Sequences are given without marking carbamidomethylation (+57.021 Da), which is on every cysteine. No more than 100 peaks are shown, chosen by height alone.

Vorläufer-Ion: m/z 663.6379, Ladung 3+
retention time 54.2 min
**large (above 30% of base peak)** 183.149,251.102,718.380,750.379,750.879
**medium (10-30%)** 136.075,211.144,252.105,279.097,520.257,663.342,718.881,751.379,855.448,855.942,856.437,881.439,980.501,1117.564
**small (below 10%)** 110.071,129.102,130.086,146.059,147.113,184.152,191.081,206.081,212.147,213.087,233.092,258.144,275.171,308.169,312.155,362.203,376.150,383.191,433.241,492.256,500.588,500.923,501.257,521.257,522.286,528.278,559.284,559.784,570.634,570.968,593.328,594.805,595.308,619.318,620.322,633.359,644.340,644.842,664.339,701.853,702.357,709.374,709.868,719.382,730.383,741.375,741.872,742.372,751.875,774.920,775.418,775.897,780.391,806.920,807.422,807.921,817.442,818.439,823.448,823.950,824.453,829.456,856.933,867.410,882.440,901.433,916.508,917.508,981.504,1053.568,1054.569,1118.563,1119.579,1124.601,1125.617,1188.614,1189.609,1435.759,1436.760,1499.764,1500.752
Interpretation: DYCDNSRYNILEEVAK (0.90)
Molecular formula: C84H129N23O31S; Theoretical neutral mass: 1987.8946 Da; Matched intensity: 23%; Bonds covered: 4 of 15; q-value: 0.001; Precursor neutral mass: 1987.892 Da
Peak annotations: 129.102 = y1-H2O, 130.086 = y1-NH3, 136.075 = imm Y, 147.113 = y1, 251.102 = a2, 252.105 = a2+i, 279.097 = b2, 709.374 = y12-H2O(2+), 709.868 = y12-NH3(2+), 718.380 = y12(2+), 718.881 = y12(2+)+i, 719.382 = y12(2+)+2i, 775.897 = y13(2+), 1435.759 = y12, 1436.760 = y12+i
Likely co-fragmented peptide: DYPLPDVAHVTM[+15.9949]LSASQK [z=3] - 275.171 = y2, 362.203 = y3, 376.150 = b3, 433.241 = y4, 633.359 = y6, 780.391 = y7, 881.439 = y8, 980.501 = y9, 1117.564 = y10

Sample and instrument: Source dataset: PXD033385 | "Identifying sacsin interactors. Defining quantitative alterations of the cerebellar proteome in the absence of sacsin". The study covers Homo sapiens and Mus musculus. Experimental condition: strain: C57BL/6; material: cerebellum; genotype: Sacs knockout; extract: whole tissue lysate (8 M urea); method: Orbitrap Exploris 480. The proteins underwent trypsin digestion. Fragmentation technique: HCD.